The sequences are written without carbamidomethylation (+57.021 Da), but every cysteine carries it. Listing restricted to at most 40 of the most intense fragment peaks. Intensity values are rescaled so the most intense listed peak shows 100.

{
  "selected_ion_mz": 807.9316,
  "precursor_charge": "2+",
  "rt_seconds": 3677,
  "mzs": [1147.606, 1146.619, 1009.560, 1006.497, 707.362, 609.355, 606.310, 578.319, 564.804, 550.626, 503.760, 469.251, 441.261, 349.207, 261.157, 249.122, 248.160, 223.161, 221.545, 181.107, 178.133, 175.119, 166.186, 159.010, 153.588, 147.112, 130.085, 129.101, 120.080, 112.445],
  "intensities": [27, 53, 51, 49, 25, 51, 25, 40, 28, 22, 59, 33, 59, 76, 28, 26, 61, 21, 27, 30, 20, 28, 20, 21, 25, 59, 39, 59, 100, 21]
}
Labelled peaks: 147.11 [y1 +K]; 248.16 [y2 +T]; 349.21 [y3 +T]; 609.36 [y5 +LF]; 1009.56 [y9]; 1146.62 [y10 +H]; 261.16 [b2 +IF]; 469.25 [b4 +AH]; 606.31 [b5 +H]; 707.36 [b6 +T]; 1006.50 [b9 +IAD]; 503.76 [b9^2]; 129.10 [y1-H2O]; 130.09 [y1-NH3]; 564.80 [y10-H2O^2]; 441.26 [a4]; 578.32 [a5]; 249.12 [FT internal]; 120.08 [imm F]
Possible peptides: {"IFAHHTIADLFTTK": 0.99}
Modified residues: none; Calculated mass: 1613.8566 Da; Precursor mass error: -4.9 ppm; Matched intensity: 78%; Bond coverage: 8 of 13; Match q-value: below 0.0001; Protein's organism: Nitrospira moscoviensis; Neutral mass: 1613.849 Da

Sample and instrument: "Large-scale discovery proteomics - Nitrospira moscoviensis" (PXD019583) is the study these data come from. The biological source of the sample is Nitrospira moscoviensis. Conditions of this sample: run type: fraction series; strain: M-1; genome: NZ_CP011801.1; material: cells; medium: NOB mineral salts medium with nitrite; setting: membrane bioreactor, steady state; extract: soluble protein fraction, high pH reversed-phase fractionated; fraction: high pH fraction 8. Digested with trypsin. The peptides were measured on Q Exactive.